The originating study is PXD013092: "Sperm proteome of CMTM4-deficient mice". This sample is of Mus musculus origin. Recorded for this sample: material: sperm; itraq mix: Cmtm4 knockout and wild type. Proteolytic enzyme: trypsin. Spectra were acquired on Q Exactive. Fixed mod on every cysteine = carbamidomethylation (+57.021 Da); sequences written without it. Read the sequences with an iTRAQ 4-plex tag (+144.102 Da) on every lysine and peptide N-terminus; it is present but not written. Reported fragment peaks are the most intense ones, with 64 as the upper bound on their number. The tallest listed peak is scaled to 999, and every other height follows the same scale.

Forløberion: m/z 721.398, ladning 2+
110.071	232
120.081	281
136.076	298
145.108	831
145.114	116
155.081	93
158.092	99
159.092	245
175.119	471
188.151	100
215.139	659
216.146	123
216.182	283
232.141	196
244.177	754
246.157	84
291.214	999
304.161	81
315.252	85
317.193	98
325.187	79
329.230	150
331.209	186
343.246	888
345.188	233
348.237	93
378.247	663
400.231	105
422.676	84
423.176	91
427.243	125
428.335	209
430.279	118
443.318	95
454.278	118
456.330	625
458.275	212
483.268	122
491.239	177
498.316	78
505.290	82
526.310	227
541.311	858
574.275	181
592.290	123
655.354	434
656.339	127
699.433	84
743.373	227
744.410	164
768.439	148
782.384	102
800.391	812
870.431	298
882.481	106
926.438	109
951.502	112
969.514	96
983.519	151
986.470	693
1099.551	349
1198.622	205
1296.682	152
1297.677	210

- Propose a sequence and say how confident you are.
  VVLWGSDYSK (confidence 99%)

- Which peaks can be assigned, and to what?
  [(291.214, "y1 +K"), (378.247, "y2 +S"), (541.311, "y3 +Y"), (656.339, "y4 +D"), (743.373, "y5 +S"), (800.391, "y6 +G"), (986.470, "y7 +W"), (1099.551, "y8 +L"), (1198.622, "y9 +V"), (244.177, "b1 +V"), (343.246, "b2 +V"), (456.330, "b3 +L"), (699.433, "b5 +WG"), (782.384, "y6-H2O"), (216.182, "a1"), (315.252, "a2"), (428.335, "a3"), (136.076, "imm. Y"), (159.092, "imm. W"), (145.108, "cleaved tag")]

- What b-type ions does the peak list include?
  b1, b2, b3 and b5.

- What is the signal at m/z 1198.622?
  The peak at m/z 1198.622 is the ion y9, which here means the last 9 residues (VLWGSDYSK), charge 1+.

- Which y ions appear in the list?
  y1, y2, y3, y4, y5, y6, y7, y8 and y9.

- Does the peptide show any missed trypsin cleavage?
  Missed cleavages: none.